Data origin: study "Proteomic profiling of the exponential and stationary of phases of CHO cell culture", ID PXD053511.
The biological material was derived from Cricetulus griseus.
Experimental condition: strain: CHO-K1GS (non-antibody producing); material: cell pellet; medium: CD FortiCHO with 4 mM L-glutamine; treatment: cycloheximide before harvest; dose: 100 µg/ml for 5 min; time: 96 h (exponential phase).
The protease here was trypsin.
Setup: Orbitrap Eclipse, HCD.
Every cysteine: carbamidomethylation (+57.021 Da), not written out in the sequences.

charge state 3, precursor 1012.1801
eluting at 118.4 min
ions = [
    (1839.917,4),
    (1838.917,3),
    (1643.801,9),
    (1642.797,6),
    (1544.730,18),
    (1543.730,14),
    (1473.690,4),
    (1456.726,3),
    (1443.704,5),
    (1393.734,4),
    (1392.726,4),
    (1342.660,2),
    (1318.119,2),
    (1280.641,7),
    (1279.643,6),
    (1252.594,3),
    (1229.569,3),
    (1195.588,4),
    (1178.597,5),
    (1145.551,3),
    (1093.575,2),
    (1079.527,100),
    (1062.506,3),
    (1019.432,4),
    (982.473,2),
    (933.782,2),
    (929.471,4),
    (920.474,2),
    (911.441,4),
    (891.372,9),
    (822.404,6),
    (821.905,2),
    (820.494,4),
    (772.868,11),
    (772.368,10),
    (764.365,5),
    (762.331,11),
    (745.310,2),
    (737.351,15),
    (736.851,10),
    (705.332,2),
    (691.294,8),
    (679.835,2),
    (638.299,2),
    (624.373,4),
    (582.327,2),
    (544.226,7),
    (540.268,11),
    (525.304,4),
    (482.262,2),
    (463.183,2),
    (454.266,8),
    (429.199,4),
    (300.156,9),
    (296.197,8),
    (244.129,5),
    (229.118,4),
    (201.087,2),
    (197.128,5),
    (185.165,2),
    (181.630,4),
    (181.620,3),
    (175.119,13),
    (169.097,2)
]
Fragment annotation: 175.119 (y1) | 764.365 (y6) | 911.441 (y7) | 982.473 (y8) | 1079.527 (y9) | 540.268 (y9++) | 1178.597 (y10) | 1279.643 (y11) | 1392.726 (y12) | 229.118 (b2) | 300.156 (b3) | 429.199 (b4) | 544.226 (b5) | 691.294 (b6) | 762.331 (b7) | 891.372 (b8) | 1019.432 (b9) | 1229.569 (b11) | 736.851 (b13++) | 1543.730 (b14) | 772.368 (b14++) | 1642.797 (b15) | 821.905 (b15++) | 1062.506 (y9-NH3) | 1838.917 (b17-H2O) | 1839.917 (b17-NH3) | 169.097 (PA internal) | 197.128 (VP internal) | 201.087 (AE internal) | 244.129 (KD internal) | 454.266 (PIKD internal) | 463.183 (AEDF internal) | 525.304 (PIKDA internal) | 624.373 (PIKDAV internal) | 705.332 (PAFFNQ internal) | 737.351 (b13++ isotope) | 772.868 (b14++ isotope) | 1280.641 (y11 isotope) | 1393.734 (y12 isotope) | 1544.730 (b14 isotope) | 1643.801 (b15 isotope)
First choice: [+27.9949]-SLAEDFAEQPIKDAVITVPAFFNQAER
Match confidence: 50%
Lower-ranked matches: S[+27.9949]LAEDFAEQPIKDAVITVPAFFNQAER (confidence 40%)
The peaks do not settle the modification site.
Precursor neutral mass: 3033.518 Da